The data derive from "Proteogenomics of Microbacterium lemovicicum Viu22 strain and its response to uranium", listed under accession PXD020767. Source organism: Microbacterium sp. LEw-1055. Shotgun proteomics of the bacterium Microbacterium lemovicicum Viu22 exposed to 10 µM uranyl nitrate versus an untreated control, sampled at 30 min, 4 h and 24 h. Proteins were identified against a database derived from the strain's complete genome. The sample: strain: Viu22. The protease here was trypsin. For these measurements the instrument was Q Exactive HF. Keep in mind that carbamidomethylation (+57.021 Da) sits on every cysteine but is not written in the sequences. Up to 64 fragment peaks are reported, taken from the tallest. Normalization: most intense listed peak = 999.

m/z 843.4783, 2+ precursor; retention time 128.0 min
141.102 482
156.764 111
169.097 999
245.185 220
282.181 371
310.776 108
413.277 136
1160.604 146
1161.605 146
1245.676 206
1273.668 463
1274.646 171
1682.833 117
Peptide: SGIELFEREVIPALI, probability 0.60
What each peak is: y2 (245.185), y4 (413.277), b10 (1160.604), b11 (1273.668), a11 (1245.676), IPA internal (282.181), b10 iso1 (1161.605)